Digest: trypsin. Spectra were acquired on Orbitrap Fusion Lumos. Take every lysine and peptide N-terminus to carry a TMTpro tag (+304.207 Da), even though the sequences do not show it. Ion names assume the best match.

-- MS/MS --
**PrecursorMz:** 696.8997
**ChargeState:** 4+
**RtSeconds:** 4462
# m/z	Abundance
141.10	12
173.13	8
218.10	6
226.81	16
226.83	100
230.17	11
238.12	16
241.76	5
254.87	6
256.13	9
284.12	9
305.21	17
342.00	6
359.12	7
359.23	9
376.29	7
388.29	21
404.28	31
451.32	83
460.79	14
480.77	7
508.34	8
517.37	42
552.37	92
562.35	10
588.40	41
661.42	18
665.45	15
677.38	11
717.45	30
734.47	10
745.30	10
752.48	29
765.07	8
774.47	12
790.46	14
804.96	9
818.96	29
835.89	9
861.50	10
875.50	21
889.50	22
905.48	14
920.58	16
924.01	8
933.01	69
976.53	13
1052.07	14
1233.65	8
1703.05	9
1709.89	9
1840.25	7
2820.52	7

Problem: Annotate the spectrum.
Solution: int(PAS-H2O) (238.12); int(PAS) (256.13); int(DPA) (284.12); whole tag (305.21); int(GN[Deamidated]AD) (359.12); a(1) (376.29); b(1) (404.28); y(1) (451.32); y(6)++ (460.79); b(2) (517.37); y(2) (552.37); int(EK) (562.35); b(3) (588.40); int(KLD) (661.42); y(3) (665.45); int(DEK) (677.38); b(4) (717.45); y(4)-H2O (734.47); y(4) (752.48); b(5) (774.47); int(DEKL) (790.46); b(10)++ (818.96); a(6) (861.50); b(11)++ (875.50); b(6) (889.50); y(6) (920.58); b(12)-H2O++ (924.01); b(12)++ (933.01)

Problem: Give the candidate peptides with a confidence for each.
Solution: {"VLAEGN[Deamidated]ADEKLDPASLTK": 0.99}

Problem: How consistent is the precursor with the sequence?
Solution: The theoretical m/z is 696.9007, which gives an error of -1.5 ppm.